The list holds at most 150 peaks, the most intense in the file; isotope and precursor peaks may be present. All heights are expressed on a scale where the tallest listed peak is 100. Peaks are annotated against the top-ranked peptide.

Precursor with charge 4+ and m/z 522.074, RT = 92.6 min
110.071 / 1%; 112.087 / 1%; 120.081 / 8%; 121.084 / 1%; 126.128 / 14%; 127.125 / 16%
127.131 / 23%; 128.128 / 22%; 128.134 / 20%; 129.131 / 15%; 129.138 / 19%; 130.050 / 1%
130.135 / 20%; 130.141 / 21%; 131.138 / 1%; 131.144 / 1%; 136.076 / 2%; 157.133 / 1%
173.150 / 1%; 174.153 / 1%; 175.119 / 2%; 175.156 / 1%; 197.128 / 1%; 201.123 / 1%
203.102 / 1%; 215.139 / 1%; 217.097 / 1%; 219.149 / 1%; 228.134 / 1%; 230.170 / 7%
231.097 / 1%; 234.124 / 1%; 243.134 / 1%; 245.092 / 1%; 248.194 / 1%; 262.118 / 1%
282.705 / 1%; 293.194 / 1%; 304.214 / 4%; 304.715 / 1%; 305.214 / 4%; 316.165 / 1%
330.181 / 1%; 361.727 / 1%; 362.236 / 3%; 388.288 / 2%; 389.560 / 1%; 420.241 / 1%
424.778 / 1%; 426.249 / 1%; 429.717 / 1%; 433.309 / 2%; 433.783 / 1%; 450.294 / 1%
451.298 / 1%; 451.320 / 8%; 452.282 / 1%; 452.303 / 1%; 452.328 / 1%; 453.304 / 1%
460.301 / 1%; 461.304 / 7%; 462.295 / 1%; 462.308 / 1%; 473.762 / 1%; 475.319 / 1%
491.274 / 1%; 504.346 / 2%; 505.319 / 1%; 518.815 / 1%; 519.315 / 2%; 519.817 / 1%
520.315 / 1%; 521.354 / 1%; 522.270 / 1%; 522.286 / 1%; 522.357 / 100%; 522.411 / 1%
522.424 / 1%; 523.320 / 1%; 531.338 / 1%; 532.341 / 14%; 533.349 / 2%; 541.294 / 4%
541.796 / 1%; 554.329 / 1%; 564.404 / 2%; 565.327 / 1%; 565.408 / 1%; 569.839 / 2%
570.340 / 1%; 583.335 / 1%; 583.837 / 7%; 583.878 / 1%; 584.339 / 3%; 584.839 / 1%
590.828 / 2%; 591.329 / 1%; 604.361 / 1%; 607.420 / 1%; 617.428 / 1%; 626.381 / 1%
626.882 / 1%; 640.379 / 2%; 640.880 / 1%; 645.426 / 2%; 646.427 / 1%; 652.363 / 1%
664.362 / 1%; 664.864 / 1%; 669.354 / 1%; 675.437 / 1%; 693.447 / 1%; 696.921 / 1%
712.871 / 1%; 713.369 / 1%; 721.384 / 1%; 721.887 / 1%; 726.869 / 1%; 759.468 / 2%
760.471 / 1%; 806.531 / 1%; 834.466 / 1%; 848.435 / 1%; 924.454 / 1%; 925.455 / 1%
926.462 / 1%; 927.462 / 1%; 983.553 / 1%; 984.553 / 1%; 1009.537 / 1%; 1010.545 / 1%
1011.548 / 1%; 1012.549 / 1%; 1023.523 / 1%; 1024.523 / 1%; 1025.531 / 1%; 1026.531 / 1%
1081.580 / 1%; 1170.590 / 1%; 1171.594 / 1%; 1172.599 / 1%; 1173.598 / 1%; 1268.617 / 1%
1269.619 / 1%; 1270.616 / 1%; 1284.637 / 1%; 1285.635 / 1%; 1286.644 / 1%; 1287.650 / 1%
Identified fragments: 451.320 (y1), 564.404 (y2), 282.705 (y2++), 693.447 (y3), 806.531 (y4), 433.783 (b2++), 462.295 (b3++), 519.315 (b4++), 583.837 (b5++), 640.379 (b6++), 696.921 (b7++), 433.309 (y1-H2O), 675.437 (y3-H2O), 424.778 (b2-H2O++), 305.214 (whole tag), 126.128 (reporter), 127.125 (reporter), 127.131 (reporter), 128.128 (reporter), 128.134 (reporter), 129.131 (reporter), 129.138 (reporter), 130.135 (reporter), 130.141 (reporter), 131.138 (reporter), 131.144 (reporter), 519.817 (b4++ isotope), 520.315 (b4++ 2nd isotope), 565.408 (y2 isotope), 584.339 (b5++ isotope), 584.839 (b5++ 2nd isotope), 640.880 (b6++ isotope)
Match: (tmtpro)-EK(tmtpro)GNEILELK(tmtpro), 99%
PTMs: a TMTpro tag on the N-terminus, a TMTpro tag on K2 and a TMTpro tag on K10; Calculated monoisotopic mass: 2084.2663 Da; Measured neutral mass: 2084.267 Da

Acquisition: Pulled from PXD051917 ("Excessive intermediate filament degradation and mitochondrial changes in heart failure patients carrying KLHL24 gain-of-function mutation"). The sample was taken from Homo sapiens. The protein sample was treated with trypsin for digestion. The instrument was Orbitrap Exploris 480, and the fragmentation method was HCD.